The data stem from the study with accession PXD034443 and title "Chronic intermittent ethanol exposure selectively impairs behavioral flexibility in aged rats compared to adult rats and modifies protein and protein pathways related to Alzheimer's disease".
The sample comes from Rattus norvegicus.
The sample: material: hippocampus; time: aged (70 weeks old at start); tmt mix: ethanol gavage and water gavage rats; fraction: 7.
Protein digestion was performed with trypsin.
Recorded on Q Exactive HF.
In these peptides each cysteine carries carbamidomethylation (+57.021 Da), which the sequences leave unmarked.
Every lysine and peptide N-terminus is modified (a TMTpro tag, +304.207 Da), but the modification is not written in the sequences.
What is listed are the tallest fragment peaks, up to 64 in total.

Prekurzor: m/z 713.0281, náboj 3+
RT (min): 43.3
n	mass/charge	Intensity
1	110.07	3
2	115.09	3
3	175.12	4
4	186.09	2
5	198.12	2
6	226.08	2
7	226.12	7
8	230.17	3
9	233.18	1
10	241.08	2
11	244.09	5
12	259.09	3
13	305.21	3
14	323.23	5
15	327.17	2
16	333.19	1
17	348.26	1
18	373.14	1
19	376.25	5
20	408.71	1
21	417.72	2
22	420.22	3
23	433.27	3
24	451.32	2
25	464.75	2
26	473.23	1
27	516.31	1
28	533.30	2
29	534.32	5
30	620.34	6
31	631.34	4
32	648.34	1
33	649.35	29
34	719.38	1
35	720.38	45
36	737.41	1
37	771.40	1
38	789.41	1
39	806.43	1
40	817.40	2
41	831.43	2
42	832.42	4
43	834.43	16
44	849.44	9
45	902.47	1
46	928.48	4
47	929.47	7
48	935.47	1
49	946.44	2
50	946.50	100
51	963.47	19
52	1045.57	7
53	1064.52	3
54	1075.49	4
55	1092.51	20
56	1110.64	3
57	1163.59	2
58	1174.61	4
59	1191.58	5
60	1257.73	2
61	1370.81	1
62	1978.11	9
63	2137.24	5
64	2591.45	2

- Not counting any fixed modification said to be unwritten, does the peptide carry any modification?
  Modifications to report: none.

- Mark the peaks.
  {"y1 +R": 175.12, "y3 +SA": 333.19, "y4 +S": 420.22, "y5 +L": 533.30, "y6 +S": 620.34, "y8 +QT": 849.44, "y9 +P": 946.50, "y10 +V": 1045.57, "y11 +E": 1174.61, "b1 +A": 376.25, "b2 +G": 433.27, "b3 +T": 534.32, "b4 +D": 649.35, "b5 +A": 720.38, "b6 +N": 834.43, "b7 +E": 963.47, "b8 +E": 1092.51, "b9 +V": 1191.58, "y8-H2O": 831.43, "y8-NH3": 832.42, "y9-H2O": 928.48, "y9-NH3": 929.47, "y9-H2O 2+": 464.75, "b3-H2O": 516.31, "b4-H2O": 631.34, "b6-NH3": 817.40, "b7-NH3": 946.44, "b8-NH3": 1075.49, "a1": 348.26, "a6": 806.43, "a7": 935.47, "a8": 1064.52, "a9": 1163.59, "internal AN": 186.09, "internal PQ-CO": 198.12, "internal NE-H2O": 226.08, "internal PQ": 226.12, "internal EE-H2O": 241.08, "internal NE": 244.09, "internal EE": 259.09, "internal PQT": 327.17, "internal NEE": 373.14, "cleaved tag": 305.21}

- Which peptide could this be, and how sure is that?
  1. AGTDANEEVPQTSLSSAR 0.99